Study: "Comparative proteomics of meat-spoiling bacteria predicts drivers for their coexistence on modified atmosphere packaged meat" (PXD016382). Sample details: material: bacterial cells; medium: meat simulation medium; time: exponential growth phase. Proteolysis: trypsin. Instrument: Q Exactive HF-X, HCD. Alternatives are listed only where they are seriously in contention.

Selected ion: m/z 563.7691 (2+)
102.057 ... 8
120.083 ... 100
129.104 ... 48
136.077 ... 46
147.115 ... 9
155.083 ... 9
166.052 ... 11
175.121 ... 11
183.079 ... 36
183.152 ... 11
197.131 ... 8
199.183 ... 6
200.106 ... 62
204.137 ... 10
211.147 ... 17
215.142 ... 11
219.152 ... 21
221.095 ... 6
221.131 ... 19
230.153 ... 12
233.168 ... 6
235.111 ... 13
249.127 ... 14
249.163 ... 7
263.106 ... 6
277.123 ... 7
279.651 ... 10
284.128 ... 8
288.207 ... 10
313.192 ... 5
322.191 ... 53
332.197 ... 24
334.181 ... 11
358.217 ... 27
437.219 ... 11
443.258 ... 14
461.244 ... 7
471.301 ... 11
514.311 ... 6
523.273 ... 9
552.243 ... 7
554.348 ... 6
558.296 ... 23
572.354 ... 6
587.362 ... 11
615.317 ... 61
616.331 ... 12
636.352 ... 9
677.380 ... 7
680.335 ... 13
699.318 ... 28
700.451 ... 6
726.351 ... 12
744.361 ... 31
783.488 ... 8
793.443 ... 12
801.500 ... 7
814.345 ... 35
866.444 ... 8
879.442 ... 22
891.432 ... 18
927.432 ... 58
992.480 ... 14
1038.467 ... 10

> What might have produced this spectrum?
AQLDFDDFR (0.99)

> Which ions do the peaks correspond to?
120.083 imm(F)
175.121 y1
183.079 b2-NH3
200.106 b2
313.192 b3
322.191 y2
437.219 y3
552.243 y4
699.318 y5
814.345 y6
927.432 y7
1038.467 y8-NH3
Looks chimeric with: TKPLFITFEGPEGAGK/3 at m/z 564.65, with y1 147.115, y2 204.137, b2 230.153, y4 332.197, y5 461.244, y6 558.296, b5 587.362, y7 615.317, b6 700.451, y8 744.361, b7 801.500, y9 891.432, y10 992.480